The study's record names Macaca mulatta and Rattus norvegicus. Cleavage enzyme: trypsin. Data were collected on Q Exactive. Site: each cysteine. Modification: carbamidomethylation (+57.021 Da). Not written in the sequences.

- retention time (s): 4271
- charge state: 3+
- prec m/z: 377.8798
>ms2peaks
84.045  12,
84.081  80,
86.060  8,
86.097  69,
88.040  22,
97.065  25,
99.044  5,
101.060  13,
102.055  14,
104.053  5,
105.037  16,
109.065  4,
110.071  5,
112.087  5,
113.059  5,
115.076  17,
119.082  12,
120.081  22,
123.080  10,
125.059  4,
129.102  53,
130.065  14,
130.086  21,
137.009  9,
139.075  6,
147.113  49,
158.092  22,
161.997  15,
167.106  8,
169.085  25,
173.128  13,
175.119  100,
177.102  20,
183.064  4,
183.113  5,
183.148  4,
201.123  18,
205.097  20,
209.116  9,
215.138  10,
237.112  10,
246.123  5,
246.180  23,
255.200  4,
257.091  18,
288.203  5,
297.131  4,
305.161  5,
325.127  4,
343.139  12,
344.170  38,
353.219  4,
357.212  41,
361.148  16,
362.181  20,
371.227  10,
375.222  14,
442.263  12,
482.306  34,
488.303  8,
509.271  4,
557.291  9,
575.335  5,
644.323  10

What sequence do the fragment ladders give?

Precursor: m/z 377.8798; charge: 3+; neutral mass: 1130.618 Da.

y series, C-terminal end first, starting from the mass of water plus a proton (19.018):
y1 147.113: +128.095 = K
y2 246.180: +99.067 = V
y3 375.222: +129.042 = E
y4 488.303: +113.081 = L/I
y5 575.335: +87.032 = S
From the final y ion to the full peptide (MH+): 556.29 = a gap, left open

Series: b; read from: N-terminus; start: a proton (1.007):
b 371.227: +370.220 = a gap, left open
b 442.263: +71.036 = A
b 557.291: +115.028 = D
b 644.323: +87.032 = S

Combined: [370.220]ADSLEVK. These steps give only the mass of each gap. Mass does not tell L from I, so L stands for either.

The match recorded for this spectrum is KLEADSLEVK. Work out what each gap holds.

Gap 370.220 -> KLE (370.222)
The peptide's calculated mass is 1130.618 Da.

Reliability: 99%
Interpreted peaks:
84.045: Imm-E-H2O
84.081: Imm-K-NH3
86.097: Imm-L/I
88.040: Imm-D
102.055: Imm-E
129.102: y1-H2O
130.086: y1-NH3
147.113: y1
246.180: y2
353.219: b3-H2O
357.212: y3-H2O
371.227: b3
375.222: y3
442.263: b4
488.303: y4
557.291: b5
575.335: y5
644.323: b6